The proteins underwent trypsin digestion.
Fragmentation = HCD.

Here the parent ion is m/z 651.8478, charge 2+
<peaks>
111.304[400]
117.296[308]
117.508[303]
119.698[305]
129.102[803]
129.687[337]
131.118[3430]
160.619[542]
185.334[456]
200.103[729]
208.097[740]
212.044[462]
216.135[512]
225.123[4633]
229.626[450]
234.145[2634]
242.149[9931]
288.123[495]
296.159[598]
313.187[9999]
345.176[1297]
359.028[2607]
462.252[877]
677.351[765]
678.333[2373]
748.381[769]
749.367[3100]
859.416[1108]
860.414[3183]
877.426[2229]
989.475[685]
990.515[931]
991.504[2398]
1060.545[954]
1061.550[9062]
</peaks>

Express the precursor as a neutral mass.
The neutral mass is 1301.681 Da, from (m/z − 1.00728) × 2.

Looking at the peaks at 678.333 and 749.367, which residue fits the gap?
Delta = 71.034; match: alanine (A) (residue mass 71.037).

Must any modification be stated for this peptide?
Yes, namely deamidation on Q10.

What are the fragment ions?
313.187	b3
242.149	b2
1061.550	y10
225.123	b2-NH3
749.367	y7
234.145	y2
678.333	y6
877.426	y8
345.176	y3-H2O
859.416	y8-H2O
990.515	y9
462.252	y4
129.102	y1-H2O
200.103	int(QA)
296.159	b3-NH3
216.135	y2-H2O

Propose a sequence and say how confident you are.
IQALQASEVQ[Deamidated]SK 98%